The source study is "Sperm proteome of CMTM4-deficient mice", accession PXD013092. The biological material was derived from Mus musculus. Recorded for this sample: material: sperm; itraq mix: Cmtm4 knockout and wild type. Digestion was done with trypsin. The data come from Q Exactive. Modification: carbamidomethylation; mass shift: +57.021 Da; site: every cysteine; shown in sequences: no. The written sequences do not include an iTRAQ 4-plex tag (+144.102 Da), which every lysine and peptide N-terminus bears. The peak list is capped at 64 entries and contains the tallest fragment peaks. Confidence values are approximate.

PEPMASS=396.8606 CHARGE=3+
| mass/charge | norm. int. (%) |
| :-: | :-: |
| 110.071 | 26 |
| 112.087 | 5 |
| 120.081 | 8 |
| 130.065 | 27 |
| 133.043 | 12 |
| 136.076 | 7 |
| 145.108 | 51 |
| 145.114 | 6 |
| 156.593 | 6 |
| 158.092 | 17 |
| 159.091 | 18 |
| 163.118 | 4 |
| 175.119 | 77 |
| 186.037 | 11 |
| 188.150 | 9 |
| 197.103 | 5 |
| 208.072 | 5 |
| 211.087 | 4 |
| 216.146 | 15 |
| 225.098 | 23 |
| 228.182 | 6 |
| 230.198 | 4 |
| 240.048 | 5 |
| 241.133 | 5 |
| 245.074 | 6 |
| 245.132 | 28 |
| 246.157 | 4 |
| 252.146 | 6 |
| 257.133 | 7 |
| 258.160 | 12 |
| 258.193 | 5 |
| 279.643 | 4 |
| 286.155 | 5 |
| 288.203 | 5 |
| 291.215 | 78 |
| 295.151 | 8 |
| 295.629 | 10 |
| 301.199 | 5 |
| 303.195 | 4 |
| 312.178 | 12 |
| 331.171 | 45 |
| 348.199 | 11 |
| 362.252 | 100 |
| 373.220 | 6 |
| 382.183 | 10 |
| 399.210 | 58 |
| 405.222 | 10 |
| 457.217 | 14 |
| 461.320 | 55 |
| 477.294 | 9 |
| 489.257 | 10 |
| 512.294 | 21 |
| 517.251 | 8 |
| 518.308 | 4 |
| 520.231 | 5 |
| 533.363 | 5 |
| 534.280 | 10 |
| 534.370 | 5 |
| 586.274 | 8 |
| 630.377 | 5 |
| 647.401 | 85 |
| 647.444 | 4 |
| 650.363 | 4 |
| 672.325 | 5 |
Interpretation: ADWCISHR (prob. 99%)
Modified residues: only the fixed ones
Molecular formula: C48[13C]3H77N16[15N]O14S
Calculated mass: 1187.5628 Da
Mass error: -2.3 ppm
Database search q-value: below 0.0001
Source protein: Regulator of G-protein signaling 22 (Rgs22, G3UYX5)
Residues: 393-400
Protein's organism: Mus musculus
Precursor neutral mass: 1187.560 Da
Residues whose order the peaks leave open: none
Assignments: imm H = 110.071 | imm R-NH3 = 112.087 | imm C(cam) = 133.043 | tag ion = 145.108 | y_2(2+) = 156.593 | y_1-NH3 = 158.092 | imm W = 159.091 | y_1 = 175.119 | a_1 = 188.150 | b_1 = 216.146 | y_2-NH3 = 295.151 | y_2 = 312.178 | b_2 = 331.171 | y_3-NH3 = 382.183 | y_3 = 399.210 | a_3 = 489.257 | y_4 = 512.294 | b_3 = 517.251 | y_5 = 672.325